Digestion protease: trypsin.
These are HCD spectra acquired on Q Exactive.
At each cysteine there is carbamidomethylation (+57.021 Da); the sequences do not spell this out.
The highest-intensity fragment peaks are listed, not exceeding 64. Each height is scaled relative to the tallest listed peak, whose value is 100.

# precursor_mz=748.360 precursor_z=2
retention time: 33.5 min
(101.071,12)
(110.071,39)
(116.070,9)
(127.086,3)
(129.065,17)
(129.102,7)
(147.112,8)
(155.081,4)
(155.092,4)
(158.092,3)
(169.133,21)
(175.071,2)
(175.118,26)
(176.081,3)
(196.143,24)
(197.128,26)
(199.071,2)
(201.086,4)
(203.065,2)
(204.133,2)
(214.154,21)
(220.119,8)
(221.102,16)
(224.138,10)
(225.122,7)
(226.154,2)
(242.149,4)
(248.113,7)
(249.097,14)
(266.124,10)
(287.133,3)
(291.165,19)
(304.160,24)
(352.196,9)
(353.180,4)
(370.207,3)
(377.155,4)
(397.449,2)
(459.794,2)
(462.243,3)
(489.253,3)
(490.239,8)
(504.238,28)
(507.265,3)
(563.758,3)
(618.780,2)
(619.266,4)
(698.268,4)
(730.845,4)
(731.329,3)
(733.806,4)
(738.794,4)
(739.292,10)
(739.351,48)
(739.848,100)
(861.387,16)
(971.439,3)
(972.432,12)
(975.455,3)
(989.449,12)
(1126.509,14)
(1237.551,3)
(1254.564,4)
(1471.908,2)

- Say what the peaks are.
  101.071: a1, 110.071: H immonium, 158.092: y1-NH3, 175.118: y1, 201.086: int AE, 214.154: a2, 224.138: b2-H2O, 225.122: b2-NH3, 242.149: b2, 266.124: int QH, 287.133: y2-NH3, 304.160: y2, 352.196: b3-H2O, 353.180: b3-NH3, 370.207: b3, 489.253: b4-H2O, 490.239: b4-NH3, 504.238: y4, 507.265: b4, 563.758: y9(2+), 618.780: y10-H2O(2+), 619.266: y5, 739.351: prec-H2O(2+), 739.848: prec-NH3(2+), 861.387: y7, 971.439: y8-H2O, 975.455: b8-NH3, 989.449: y8, 1126.509: y9, 1254.564: y10

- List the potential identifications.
  QIQHQLEDAEER
Conf.: 0.99
Not ruled out: none

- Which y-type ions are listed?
  y1, y2, y4, y5, y7, y8, y9 and y10.